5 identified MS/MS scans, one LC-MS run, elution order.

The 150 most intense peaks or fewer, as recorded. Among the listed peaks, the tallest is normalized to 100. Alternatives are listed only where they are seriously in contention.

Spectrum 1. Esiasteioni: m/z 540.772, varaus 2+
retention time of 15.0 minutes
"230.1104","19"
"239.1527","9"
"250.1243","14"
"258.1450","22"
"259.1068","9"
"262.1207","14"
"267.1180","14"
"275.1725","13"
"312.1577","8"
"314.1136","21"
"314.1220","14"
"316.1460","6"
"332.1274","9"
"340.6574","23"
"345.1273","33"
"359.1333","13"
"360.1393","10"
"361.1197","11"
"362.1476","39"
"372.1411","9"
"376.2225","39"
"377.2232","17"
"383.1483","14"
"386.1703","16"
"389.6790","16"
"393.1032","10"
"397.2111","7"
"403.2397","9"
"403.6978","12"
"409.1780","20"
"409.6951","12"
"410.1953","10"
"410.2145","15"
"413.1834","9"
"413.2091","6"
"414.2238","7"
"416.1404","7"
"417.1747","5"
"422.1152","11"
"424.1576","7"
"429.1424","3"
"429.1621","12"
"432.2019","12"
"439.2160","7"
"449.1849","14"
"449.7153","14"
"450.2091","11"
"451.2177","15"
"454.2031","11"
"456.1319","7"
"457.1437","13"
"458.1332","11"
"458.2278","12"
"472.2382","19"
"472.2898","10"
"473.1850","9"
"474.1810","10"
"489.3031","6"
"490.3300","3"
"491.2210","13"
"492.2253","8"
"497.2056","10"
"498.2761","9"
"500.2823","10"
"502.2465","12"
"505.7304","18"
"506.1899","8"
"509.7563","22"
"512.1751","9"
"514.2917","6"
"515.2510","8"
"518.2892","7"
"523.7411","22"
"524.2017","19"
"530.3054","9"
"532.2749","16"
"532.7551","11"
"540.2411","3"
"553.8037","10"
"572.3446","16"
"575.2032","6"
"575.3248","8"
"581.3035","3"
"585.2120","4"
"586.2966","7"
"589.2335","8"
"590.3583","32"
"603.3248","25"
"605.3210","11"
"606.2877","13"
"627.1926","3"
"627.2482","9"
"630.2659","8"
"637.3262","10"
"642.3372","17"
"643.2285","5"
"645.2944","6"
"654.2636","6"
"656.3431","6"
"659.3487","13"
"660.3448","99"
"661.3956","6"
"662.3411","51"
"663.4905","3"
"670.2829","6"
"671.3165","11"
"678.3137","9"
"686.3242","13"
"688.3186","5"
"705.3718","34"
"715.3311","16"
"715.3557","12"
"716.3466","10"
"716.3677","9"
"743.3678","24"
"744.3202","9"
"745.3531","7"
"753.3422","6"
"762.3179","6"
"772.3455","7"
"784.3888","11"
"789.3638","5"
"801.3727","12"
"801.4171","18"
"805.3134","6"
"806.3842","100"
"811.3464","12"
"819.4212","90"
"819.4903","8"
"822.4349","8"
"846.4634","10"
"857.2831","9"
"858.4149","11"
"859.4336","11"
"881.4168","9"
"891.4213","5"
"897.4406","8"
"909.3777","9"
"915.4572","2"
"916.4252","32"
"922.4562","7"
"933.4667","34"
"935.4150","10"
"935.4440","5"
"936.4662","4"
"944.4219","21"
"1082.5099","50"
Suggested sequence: FNNDTLTQK (prob. 0.99)
Mods: none; Formula: C46H73N13O17; Share of listed intensity explained: 25%; Bonds covered: 7 of 8; Species: Brucella abortus; Stretches of unproven order: Q8-K9
What each peak is: y2-NH3 258.1450, b2 262.1207, y2 275.1725, b3-NH3 359.1333, y3 376.2225, y3 isotope 377.2232, y7^2+ 410.2145, y8-H2O^2+ 458.2278, b4-H2O 473.1850, y4 489.3031, y5-H2O 572.3446, b5-NH3 575.2032, y5 590.3583, y6 705.3718, y7-H2O 801.4171, b7 806.3842, y7 819.4212, y8-H2O 915.4572, b8-H2O 916.4252, y8 933.4667

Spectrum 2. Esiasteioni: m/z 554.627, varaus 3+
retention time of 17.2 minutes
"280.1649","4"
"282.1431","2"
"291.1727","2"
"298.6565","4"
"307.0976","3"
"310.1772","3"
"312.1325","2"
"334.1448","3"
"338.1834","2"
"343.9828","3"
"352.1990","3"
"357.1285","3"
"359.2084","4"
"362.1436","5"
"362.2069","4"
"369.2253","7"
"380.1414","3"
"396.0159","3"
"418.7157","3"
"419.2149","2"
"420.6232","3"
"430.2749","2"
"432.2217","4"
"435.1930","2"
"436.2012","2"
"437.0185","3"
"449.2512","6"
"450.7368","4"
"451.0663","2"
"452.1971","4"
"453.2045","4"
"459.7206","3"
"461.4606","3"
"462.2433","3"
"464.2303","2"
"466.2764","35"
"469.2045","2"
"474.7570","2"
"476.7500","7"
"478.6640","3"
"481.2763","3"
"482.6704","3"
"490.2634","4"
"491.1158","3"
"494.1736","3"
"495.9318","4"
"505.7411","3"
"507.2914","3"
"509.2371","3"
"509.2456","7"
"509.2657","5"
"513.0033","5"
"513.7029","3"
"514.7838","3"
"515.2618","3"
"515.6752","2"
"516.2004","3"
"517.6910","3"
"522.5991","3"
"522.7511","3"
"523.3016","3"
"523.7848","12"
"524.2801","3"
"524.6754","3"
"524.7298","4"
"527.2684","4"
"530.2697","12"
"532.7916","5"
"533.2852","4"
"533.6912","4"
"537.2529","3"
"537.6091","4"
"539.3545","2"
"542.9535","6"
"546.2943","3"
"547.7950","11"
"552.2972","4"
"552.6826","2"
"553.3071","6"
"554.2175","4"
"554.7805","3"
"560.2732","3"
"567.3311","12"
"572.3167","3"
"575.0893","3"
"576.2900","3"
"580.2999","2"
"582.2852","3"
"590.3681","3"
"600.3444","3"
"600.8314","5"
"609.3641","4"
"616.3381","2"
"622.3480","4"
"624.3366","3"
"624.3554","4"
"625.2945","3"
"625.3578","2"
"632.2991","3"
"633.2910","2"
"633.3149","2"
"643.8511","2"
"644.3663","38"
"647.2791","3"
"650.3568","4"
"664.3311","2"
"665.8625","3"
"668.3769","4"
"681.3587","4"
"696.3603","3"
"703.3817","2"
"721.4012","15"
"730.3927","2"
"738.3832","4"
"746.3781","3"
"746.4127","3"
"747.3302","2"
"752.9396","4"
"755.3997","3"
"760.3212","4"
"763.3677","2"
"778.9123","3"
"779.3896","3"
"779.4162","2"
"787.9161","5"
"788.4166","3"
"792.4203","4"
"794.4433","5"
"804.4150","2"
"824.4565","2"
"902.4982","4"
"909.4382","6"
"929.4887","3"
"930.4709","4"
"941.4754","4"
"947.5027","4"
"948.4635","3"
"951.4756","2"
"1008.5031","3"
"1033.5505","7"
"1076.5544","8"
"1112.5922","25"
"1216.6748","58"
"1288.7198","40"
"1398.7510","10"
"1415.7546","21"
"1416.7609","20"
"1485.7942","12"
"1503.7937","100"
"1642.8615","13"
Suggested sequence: SASEALRPEPGTPPPR (prob. 0.99)
Mods: none; Formula: C71H116N22O24; Share of listed intensity explained: 39%; Bonds covered: 11 of 15; Species: Brucella abortus; Stretches of unproven order: S3-E4, P8-E9, P14-R16
What each peak is: y3-NH3 352.1990, y3 369.2253, y4-NH3 449.2512, y4 466.2764, y10^2+ 552.2972, y5 567.3311, y6 624.3554, y6 isotope 625.3578, y12^2+ 644.3663, y7-H2O 703.3817, y7 721.4012, y15-H2O^2+ 778.9123, y15-NH3^2+ 779.3896, y15-H2O^2+ isotope 779.4162, y15^2+ 787.9161, y15^2+ isotope 788.4166, y9-H2O 929.4887, y9-NH3 930.4709, b9 941.4754, y9 947.5027, y11 1216.6748, y13-H2O 1398.7510, y14-H2O 1485.7942, y14 1503.7937

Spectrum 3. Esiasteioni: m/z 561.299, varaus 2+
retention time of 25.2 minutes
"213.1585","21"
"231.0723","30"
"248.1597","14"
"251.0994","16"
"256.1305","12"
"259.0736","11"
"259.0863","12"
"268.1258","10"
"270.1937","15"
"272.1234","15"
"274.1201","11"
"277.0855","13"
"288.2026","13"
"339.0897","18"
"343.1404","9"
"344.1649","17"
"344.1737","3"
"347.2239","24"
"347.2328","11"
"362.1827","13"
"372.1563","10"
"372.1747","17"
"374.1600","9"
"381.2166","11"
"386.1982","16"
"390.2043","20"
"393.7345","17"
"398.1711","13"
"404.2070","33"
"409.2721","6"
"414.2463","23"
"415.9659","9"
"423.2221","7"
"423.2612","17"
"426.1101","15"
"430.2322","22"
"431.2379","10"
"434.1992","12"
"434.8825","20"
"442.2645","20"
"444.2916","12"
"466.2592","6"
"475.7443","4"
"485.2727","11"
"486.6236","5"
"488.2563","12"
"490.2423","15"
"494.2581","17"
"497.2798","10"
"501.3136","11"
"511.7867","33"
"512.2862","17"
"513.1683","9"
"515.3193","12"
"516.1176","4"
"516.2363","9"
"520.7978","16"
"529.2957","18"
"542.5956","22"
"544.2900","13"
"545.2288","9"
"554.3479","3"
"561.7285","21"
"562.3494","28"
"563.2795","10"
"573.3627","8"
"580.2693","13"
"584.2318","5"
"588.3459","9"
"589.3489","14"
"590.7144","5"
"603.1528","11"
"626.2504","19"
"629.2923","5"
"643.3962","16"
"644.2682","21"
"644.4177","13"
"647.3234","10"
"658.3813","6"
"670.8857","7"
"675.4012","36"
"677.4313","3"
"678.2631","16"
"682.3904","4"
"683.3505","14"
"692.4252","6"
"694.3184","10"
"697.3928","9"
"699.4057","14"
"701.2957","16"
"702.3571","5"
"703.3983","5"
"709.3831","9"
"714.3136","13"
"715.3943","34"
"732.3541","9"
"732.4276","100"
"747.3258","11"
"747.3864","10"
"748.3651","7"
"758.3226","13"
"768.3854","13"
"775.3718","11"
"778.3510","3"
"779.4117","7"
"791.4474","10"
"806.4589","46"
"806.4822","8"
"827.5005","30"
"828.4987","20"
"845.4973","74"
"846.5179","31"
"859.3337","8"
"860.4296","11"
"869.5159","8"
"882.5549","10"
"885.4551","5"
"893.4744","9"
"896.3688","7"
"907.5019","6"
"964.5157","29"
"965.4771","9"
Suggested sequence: EM(+15.99)LGNTLVTK (prob. 0.99)
Mods: oxidation on M2; Formula: C47H84N12O17S; Share of listed intensity explained: 26%; Bonds covered: 5 of 9; Species: Brucella abortus; Stretches of unproven order: E1-M2, N5-L7, T9-K10
What each peak is: y2 248.1597, b2-H2O 259.0736, b2 277.0855, y3 347.2328, b3-H2O 372.1563, y8-H2O^2+ 414.2463, y8^2+ 423.2612, y9-NH3^2+ 488.2563, p-CH4SO^2+ 529.2957, b6-H2O 644.2682, y6-NH3 658.3813, y6 675.4012, y7-NH3 715.3943, y7 732.4276, b7 775.3718, y8-H2O 827.5005, y8-H2O isotope 828.4987, y8 845.4973

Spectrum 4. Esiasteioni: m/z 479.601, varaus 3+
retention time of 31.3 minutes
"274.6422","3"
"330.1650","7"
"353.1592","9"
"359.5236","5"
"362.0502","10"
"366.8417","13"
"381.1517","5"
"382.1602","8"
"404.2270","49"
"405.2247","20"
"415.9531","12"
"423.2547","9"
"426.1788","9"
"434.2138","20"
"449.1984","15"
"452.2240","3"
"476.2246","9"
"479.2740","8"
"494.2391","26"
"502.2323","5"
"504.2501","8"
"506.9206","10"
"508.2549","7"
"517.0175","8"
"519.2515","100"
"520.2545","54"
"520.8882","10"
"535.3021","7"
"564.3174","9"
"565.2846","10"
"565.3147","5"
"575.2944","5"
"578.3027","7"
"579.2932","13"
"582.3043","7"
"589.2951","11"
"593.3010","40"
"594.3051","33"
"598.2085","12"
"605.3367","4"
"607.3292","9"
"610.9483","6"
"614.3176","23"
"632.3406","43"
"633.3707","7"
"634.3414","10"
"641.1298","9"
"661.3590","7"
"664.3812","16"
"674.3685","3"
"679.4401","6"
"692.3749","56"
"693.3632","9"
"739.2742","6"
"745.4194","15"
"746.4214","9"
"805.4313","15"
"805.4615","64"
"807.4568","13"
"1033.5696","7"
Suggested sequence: LGAHDVVILDTAGR (prob. 0.90)
Mods: none; Formula: C62H105N19O20; Share of listed intensity explained: 58%; Bonds covered: 6 of 13; Species: Brucella abortus; Stretches of unproven order: L1-D5, T11-R14
What each peak is: LDT internal 330.1650, GAHD internal 381.1517, y4 404.2270, b5-H2O 476.2246, b5 494.2391, y5-NH3 502.2323, y5 519.2515, y5 isotope 520.2545, a6 565.3147, b6-H2O 575.2944, b6 593.3010, y6-H2O 614.3176, y6 632.3406, a7 664.3812, b7-H2O 674.3685, b7 692.3749, y7 745.4194, y7 isotope 746.4214, b8 805.4615, b10 1033.5696

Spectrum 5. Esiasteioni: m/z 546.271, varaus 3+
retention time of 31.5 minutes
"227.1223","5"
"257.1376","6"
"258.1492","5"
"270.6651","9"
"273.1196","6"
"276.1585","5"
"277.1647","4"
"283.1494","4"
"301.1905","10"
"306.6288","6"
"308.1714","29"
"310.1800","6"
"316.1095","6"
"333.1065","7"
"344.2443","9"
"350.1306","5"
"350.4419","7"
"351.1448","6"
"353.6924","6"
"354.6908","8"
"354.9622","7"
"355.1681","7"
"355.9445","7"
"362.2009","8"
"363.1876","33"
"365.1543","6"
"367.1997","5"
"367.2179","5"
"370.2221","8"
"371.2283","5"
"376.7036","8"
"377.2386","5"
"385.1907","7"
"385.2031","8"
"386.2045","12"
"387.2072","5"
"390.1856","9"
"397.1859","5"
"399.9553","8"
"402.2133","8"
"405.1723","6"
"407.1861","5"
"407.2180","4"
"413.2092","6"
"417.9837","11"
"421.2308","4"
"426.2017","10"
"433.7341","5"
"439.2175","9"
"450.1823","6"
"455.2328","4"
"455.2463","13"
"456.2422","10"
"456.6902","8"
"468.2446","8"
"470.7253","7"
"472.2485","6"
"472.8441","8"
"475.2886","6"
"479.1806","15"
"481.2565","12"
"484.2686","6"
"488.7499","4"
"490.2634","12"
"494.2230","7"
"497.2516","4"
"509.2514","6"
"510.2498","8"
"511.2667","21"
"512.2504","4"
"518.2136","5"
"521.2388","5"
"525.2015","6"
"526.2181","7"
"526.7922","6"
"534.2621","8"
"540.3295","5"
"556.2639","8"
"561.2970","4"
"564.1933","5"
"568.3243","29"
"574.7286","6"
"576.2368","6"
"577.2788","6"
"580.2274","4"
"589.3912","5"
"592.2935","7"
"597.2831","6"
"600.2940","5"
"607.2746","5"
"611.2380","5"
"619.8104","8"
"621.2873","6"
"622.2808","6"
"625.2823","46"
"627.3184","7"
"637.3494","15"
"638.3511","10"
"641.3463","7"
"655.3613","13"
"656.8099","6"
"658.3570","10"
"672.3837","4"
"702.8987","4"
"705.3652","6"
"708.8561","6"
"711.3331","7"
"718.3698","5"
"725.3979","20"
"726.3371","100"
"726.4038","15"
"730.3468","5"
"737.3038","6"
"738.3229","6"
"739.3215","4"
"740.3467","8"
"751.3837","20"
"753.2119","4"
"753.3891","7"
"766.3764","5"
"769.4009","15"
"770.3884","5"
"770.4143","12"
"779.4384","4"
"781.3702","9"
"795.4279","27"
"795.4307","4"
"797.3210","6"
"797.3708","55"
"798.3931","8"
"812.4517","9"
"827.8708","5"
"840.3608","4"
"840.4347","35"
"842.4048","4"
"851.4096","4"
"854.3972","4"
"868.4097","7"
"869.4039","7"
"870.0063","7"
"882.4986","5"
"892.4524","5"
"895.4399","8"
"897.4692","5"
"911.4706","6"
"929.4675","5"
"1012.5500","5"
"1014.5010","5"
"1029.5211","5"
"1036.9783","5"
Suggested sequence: GLHFLSNAATDAYEK (prob. 0.99)
Mods: none; Formula: C73H109N19O24; Share of listed intensity explained: 37%; Bonds covered: 11 of 14; Species: Brucella abortus; Stretches of unproven order: G1-H3, E14-K15
What each peak is: y2-H2O 258.1492, SNA internal 273.1196, y2 276.1585, b3 308.1714, b7^2+ 385.2031, LSNA internal 386.2045, LSNA internal isotope 387.2072, y7-H2O^2+ 390.1856, y3 439.2175, b4 455.2463, b9^2+ 456.2422, DAYE internal 479.1806, y4 510.2498, a5 540.3295, b5 568.3243, y5-H2O 607.2746, y5 625.2823, b6-H2O 637.3494, b6-H2O isotope 638.3511, b6 655.3613, y12-NH3^2+ 656.8099, y6 726.3371, b7-H2O 751.3837, b7 769.4009, y7 797.3708, b8 840.4347, y8 868.4097, b9 911.4706

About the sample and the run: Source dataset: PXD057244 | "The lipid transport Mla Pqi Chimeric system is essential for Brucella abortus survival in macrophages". The analysed material came from Brucella abortus. Recorded for this sample: material: cell lysate; extract: Strep-tag affinity pull-down of MpcA (MagStrep XT beads). Cleaved with trypsin. Instrument for these spectra: timsTOF Pro.